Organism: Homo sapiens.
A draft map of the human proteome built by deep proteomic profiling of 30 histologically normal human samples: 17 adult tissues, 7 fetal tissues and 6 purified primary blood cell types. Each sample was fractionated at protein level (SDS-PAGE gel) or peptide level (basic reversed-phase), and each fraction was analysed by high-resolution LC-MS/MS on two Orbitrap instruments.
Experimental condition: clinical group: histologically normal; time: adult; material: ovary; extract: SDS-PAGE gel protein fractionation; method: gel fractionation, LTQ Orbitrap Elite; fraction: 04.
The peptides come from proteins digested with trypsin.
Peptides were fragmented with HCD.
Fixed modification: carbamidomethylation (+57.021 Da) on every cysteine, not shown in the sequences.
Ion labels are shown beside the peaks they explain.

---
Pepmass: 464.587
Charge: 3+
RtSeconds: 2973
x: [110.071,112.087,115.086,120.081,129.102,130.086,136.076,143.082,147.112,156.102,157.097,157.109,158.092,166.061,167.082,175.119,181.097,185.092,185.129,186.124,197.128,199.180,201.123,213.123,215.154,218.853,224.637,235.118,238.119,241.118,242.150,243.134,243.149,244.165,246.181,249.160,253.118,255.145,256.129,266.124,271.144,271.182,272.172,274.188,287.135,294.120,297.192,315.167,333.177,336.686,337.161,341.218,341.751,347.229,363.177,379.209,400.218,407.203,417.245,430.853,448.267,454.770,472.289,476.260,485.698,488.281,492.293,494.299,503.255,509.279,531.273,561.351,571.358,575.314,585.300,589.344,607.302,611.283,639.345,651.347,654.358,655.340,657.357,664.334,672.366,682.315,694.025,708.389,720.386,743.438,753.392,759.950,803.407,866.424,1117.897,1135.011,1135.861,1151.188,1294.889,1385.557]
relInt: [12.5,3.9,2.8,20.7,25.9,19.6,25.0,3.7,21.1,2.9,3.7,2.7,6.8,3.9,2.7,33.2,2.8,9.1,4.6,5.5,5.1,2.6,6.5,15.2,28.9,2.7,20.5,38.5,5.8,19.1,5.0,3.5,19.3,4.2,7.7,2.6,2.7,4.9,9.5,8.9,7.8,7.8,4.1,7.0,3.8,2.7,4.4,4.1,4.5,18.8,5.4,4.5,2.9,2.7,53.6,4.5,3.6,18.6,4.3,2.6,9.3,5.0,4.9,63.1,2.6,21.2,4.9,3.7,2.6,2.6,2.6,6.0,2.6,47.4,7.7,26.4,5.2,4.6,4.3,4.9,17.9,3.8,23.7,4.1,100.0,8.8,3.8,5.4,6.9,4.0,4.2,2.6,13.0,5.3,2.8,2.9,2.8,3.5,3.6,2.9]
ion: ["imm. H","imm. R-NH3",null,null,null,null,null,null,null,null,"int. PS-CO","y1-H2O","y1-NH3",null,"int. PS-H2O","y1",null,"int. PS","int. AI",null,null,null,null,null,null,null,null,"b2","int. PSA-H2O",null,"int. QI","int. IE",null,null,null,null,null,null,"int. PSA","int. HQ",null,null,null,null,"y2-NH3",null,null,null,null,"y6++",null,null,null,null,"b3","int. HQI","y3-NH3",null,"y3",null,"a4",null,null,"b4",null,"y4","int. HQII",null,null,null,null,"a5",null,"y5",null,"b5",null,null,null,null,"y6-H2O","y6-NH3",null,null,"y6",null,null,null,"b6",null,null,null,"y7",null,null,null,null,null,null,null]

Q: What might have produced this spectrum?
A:
1. PHQIIMPSAIER | 99%

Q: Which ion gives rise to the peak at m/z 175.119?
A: The ion y1 gives the peak at m/z 175.119; it corresponds to the last residue (R), charge 1+.

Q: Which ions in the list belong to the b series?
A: b2, b3, b4, b5 and b6.

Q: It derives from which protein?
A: Ubiquitin carboxyl-terminal hydrolase 9X (USP9X, Q93008), residues 1978 to 1989.

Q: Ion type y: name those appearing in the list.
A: y1, y3, y4, y5, y6 and y7.